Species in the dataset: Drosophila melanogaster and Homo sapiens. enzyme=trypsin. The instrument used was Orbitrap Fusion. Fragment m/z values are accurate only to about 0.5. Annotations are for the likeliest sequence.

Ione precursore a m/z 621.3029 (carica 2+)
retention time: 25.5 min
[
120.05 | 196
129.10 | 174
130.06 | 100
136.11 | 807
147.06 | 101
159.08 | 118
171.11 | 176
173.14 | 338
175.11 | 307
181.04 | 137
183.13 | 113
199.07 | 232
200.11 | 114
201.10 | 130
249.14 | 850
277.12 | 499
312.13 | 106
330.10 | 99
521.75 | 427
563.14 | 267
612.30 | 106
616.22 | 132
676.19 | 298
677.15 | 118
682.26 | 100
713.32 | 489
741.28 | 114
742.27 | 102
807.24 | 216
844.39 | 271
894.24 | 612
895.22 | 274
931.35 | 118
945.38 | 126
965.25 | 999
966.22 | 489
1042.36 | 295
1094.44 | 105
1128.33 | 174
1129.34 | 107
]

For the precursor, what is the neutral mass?
The expression (m/z − 1.00728) × 2 evaluates to 1240.591 Da.

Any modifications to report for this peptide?
No, there is none to report.

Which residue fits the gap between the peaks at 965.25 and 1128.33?
A difference of 163.08 is observed; it matches tyrosine (Y), residue mass 163.06.

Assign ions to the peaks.
y(1) at 175.11, y(4) at 563.14, y(5) at 676.19, y(6) at 807.24, y(7) at 894.24, y(8) at 965.25, y(9) at 1128.33, b(2) at 277.12, b(3)-H2O at 330.10, a(2) at 249.14, precursor-H2O++ at 612.30, Y immonium at 136.11, W immonium at 159.08, y(5) isotope at 677.15, y(7) isotope at 895.22, y(8) isotope at 966.22, y(9) isotope at 1129.34

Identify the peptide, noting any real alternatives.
{"LYASMLSWDR": "confident"}

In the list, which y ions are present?
y1, y4, y5, y6, y7, y8 and y9.